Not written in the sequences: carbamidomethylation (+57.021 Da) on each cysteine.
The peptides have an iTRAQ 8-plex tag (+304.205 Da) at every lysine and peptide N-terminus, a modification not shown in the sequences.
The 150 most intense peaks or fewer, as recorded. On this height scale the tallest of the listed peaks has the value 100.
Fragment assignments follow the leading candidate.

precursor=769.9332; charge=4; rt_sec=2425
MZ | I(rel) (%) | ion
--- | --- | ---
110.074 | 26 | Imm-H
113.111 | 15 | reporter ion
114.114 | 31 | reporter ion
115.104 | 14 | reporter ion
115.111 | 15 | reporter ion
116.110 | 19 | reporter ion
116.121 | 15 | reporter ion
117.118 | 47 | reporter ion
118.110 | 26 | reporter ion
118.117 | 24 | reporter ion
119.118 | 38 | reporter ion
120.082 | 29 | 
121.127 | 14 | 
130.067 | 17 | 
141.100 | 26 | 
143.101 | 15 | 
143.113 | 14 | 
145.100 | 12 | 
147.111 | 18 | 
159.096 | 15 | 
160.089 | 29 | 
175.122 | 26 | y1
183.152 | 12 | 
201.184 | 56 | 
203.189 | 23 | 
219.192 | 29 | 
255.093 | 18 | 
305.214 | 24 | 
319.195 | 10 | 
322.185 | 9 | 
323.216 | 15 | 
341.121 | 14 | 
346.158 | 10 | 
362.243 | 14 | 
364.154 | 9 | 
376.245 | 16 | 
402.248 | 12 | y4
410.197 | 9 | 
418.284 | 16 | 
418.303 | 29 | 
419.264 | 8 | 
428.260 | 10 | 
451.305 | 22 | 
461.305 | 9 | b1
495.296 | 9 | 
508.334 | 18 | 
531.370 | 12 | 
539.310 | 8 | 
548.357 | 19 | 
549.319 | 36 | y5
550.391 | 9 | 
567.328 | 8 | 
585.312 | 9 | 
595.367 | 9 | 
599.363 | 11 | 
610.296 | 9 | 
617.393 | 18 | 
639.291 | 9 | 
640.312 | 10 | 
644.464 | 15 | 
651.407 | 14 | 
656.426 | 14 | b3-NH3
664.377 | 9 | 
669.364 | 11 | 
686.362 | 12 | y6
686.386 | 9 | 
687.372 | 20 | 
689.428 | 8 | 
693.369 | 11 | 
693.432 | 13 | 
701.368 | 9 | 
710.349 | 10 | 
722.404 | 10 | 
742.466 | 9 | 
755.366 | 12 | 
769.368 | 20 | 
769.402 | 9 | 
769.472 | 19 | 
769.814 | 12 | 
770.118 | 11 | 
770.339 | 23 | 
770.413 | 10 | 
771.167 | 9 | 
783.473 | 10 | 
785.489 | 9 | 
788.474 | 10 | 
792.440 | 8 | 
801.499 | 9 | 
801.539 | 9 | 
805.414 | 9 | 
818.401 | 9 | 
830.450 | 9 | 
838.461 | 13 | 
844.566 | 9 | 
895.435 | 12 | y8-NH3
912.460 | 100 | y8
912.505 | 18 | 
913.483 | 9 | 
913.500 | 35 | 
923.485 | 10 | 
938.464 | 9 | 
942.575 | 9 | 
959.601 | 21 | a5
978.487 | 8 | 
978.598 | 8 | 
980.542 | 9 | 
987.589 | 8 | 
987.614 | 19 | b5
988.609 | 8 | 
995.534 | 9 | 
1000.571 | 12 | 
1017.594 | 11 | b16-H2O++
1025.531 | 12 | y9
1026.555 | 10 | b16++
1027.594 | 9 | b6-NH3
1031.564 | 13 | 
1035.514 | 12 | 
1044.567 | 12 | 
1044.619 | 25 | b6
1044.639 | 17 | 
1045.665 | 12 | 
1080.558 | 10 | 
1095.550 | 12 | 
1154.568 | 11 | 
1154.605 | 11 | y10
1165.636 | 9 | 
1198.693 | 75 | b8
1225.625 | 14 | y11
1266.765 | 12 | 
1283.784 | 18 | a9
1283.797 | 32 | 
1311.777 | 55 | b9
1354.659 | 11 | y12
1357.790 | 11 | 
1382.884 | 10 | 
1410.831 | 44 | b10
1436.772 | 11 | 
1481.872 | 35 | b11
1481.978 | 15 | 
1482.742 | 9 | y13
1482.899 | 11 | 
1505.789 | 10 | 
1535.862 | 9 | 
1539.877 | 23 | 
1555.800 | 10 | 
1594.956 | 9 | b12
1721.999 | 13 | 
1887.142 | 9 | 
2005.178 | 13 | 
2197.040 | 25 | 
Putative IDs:
1. RLVQWGPGLVALQEAEIPEHFGAVR, probability 99%
Modified residues: only the fixed ones
Formula: C134[13C]7H222N39[15N]O37
Calculated monoisotopic mass: 3075.6925 Da
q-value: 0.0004
Source protein: Echinoderm microtubule-associated protein-like 3 (Eml3, Q8VC03)
Position in protein: 538-562
Residues whose order the peaks leave open: L2-W5, P7-G8, P18-E19, G22-V24

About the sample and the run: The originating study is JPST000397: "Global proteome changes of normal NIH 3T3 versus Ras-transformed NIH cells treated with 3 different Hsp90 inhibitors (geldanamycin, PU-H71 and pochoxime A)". Sample source (organism): Mus musculus. The sample: material: cultured fibroblast cells; time: 24 h treatment; medium: DMEM with 10% fetal bovine serum; mixed in run: normal NIH-3T3 and Ras-transformed NIH-3T3 cells treated with vehicle (DMSO), geldanamycin, PU-H71 or pochoxime A. Proteolytic enzyme: trypsin. These spectra were measured on TripleTOF 5600.